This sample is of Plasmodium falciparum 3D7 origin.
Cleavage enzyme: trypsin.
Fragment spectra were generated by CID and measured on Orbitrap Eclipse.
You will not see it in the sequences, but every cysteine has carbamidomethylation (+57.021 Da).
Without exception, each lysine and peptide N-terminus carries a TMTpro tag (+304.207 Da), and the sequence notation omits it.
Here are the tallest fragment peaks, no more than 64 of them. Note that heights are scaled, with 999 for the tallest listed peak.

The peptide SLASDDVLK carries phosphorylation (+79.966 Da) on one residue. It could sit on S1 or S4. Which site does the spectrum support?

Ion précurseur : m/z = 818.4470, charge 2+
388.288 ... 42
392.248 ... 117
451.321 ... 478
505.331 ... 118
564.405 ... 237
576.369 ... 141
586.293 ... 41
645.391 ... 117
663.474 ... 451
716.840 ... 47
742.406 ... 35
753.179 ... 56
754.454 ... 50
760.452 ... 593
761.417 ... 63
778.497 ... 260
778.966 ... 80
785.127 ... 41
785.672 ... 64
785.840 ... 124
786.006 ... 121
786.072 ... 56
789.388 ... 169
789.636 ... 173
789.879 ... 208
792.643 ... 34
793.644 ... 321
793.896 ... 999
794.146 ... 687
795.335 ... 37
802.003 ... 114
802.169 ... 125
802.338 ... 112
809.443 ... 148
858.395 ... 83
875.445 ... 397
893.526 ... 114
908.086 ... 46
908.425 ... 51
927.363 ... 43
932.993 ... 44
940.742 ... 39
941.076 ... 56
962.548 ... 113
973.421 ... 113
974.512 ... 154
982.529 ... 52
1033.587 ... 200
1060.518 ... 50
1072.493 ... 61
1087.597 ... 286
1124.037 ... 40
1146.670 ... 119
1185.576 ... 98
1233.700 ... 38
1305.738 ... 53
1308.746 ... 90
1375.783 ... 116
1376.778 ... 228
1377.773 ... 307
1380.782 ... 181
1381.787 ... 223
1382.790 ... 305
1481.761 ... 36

The fragment evidence, b1+ at 392.248, b2+ at 505.331 and b3+ at 576.369, agrees with S4 but not with S1. SLAS(+79.97)DDVLK, with S4 as the site.

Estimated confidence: 99%
Peak labels: 451.321 (y1+); 564.405 (y2+); 663.474 (y3+); 778.497 (y4+); 893.526 (y5+); 1060.518 (y6+); 392.248 (b1+); 505.331 (b2+); 576.369 (b3+); 858.395 (b5+); 973.421 (b6+); 1072.493 (b7+); 1185.576 (b8+); 962.548 (y6-H3PO4+); 1033.587 (y7-H3PO4+); 1146.670 (y8-H3PO4+); 645.391 (b4-H3PO4+); 875.445 (b6-H3PO4+); 974.512 (b7-H3PO4+); 1087.597 (b8-H3PO4+); 809.443 (p-H2O++)